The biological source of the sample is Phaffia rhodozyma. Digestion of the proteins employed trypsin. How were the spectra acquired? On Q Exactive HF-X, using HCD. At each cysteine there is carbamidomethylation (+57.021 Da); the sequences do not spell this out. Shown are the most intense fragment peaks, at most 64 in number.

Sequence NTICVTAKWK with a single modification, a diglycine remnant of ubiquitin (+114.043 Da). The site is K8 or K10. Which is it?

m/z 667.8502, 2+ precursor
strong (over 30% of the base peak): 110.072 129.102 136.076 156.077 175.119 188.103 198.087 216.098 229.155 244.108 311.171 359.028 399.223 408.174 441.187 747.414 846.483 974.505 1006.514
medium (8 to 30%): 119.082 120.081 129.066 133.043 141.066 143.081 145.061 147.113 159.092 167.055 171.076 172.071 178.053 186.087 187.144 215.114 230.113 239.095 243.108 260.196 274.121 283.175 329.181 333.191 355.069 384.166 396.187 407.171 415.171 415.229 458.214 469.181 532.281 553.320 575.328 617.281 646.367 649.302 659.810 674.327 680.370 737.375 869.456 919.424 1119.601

The position is K8, as in NTICVTAK[GG]WK. Fits K8, not K10: y1 at 147.113 and y2 at 333.191.

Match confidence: 0.99
Peak assignments:
  1006.514 y7
  216.098 b2
  747.414 y5
  198.087 b2-H2O
  129.102 y1-H2O
  846.483 y6
  311.171 b3-H2O
  188.103 a2
  1119.601 y8
  159.092 immonium W
  329.181 b3
  147.113 y1
  646.367 y4
  575.328 y3
  333.191 y2
  133.043 immonium C(cam)
  415.229 y6-NH3++